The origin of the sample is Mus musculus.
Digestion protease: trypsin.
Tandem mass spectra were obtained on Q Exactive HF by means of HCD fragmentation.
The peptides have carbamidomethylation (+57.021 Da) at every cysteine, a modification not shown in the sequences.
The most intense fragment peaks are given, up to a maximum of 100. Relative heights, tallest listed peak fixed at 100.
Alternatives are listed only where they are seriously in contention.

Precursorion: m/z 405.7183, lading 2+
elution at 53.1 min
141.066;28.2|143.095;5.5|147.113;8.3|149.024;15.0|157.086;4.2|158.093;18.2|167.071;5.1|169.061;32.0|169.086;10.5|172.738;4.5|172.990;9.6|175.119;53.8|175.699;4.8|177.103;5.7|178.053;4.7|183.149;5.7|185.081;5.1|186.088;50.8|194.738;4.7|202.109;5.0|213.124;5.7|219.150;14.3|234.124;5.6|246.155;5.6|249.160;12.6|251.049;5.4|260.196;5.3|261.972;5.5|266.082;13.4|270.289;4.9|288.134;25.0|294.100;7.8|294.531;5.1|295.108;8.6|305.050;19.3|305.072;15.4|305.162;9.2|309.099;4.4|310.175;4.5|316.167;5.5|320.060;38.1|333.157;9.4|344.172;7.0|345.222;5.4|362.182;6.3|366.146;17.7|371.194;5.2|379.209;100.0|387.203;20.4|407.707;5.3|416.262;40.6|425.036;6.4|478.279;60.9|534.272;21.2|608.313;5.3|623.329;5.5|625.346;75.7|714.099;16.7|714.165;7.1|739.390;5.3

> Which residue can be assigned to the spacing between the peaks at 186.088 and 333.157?
Between the peaks lies a gap of 147.069, matching phenylalanine (F), for which the residue mass is 147.068.

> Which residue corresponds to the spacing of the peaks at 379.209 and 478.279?
Taking the difference yields 99.070, in agreement with valine (V), residue mass 99.068.

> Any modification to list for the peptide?
No modification to report.

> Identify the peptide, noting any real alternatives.
- ANFVGFR: 99%

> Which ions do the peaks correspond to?
175.119 → y1
379.209 → y3
478.279 → y4
625.346 → y5
739.390 → y6
186.088 → b2
333.157 → b3
362.182 → y3-NH3
169.061 → b2-NH3
158.093 → a2
305.162 → a3

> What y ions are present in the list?
y1, y3, y4, y5 and y6.